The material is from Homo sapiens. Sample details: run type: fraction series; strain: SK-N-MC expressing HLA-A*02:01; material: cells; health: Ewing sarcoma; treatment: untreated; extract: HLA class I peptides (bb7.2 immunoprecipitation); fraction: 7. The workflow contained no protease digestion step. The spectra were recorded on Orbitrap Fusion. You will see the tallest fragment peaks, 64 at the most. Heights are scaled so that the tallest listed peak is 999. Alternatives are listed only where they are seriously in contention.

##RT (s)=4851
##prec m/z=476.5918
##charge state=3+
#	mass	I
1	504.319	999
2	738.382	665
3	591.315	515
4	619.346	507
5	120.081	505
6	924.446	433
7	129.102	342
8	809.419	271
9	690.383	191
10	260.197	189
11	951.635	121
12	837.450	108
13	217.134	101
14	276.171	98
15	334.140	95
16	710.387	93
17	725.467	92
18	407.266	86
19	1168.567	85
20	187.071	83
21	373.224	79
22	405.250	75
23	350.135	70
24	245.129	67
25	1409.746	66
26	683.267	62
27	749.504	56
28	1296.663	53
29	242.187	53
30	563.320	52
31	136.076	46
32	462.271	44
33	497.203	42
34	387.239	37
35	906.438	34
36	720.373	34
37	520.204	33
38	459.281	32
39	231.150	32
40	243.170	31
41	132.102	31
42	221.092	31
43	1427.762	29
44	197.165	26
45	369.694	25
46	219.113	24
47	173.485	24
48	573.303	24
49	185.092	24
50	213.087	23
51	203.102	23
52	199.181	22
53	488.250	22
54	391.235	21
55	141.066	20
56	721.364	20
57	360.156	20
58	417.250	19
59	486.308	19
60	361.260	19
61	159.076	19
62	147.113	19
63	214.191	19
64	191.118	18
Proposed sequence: KLYGEFADPFKL (confident)
Formula: C70H102N14O18
Bonds covered: 10 of 11
Protein match: Nuclear pore complex protein Nup155 (NUP155, O75694)
Position in protein: 1187-1198
Species: Homo sapiens
Observed mass: 1426.754 Da
Stretches of unproven order: K1-L2
Interpreted peaks:
120.081 immonium F
132.102 y(1)
136.076 immonium Y
159.076 internal GE-CO
185.092 internal DP-CO
187.071 internal GE
191.118 internal FA-CO
213.087 internal DP
214.191 a(2)
217.134 internal PF-CO
219.113 internal FA
221.092 internal YG
242.187 b(2)
243.170 y(2)-NH3
245.129 internal PF
260.197 y(2)
276.171 internal FK
334.140 internal GEF
350.135 internal YGE
360.156 internal DPF
369.694 b(6)(2+)
373.224 internal PFK
387.239 b(3)-H2O
405.250 b(3)
407.266 y(3)
462.271 b(4)
486.308 y(4)-H2O
488.250 internal DPFK
497.203 internal YGEF
504.319 y(4)
563.320 a(5)
573.303 b(5)-H2O
591.315 b(5)
619.346 y(5)
690.383 y(6)
710.387 a(6)
720.373 b(6)-H2O
738.382 b(6)
809.419 b(7)
837.450 y(7)
906.438 b(8)-H2O
924.446 b(8)
1168.567 b(10)
1296.663 b(11)
1427.762 precursor